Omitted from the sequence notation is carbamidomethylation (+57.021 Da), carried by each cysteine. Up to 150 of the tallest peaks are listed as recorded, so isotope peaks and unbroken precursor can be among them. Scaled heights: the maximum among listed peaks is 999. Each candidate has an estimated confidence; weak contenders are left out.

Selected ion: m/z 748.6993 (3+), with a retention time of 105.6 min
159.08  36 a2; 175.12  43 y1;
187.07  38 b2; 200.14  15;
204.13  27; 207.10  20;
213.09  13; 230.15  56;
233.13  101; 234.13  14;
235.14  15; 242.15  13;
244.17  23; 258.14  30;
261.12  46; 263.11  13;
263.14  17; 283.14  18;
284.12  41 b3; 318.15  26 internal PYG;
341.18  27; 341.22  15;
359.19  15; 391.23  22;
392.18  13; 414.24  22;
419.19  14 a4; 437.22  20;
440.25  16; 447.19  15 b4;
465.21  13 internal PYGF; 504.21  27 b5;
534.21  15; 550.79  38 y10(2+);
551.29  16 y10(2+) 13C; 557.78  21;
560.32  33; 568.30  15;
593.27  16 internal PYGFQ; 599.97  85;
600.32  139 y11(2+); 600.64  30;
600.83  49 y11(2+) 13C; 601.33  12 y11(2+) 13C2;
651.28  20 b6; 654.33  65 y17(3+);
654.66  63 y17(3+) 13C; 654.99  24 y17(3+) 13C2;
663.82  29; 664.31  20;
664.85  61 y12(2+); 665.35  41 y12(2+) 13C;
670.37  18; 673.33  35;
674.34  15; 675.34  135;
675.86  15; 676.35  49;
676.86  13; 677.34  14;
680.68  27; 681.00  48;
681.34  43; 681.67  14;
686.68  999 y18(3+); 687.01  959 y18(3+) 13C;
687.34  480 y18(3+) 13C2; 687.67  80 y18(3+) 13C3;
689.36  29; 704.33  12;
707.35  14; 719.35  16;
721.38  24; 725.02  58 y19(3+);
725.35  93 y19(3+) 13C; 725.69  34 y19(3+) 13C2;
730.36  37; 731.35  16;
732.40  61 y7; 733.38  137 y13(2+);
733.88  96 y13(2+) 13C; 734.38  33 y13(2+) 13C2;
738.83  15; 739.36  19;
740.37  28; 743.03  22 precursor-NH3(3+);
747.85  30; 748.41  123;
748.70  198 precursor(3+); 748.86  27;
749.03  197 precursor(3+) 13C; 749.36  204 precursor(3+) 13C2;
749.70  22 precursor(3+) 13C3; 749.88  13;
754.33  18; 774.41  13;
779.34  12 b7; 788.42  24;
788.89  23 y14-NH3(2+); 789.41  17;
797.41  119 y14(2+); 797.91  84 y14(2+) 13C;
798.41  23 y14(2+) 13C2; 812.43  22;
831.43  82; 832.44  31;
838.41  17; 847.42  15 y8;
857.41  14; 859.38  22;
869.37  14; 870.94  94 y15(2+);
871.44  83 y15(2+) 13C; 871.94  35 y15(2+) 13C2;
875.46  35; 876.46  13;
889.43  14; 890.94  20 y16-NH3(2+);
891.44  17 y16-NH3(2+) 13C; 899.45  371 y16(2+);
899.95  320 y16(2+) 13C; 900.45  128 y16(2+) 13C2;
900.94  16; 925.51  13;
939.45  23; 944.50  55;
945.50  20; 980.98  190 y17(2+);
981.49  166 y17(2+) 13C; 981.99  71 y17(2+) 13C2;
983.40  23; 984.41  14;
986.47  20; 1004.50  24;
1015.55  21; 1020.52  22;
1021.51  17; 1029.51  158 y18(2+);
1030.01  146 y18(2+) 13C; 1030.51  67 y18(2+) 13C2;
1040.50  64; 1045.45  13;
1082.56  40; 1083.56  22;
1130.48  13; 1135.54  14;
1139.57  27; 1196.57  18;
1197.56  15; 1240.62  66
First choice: ADPYGFQHEVRPDNSSVVAR, 99%
Elemental formula: C97H146N30O32
Precursor mass error: +1.8 ppm
Intensity explained: 72%
Bonds covered: 13 of 19
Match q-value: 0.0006

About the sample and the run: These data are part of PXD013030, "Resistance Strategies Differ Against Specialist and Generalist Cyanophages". Sample details: organism: Synechococcus; treatment: cyanophage infection. The peptides come from proteins digested with trypsin. Recorded with HCD fragmentation (instrument: Q Exactive).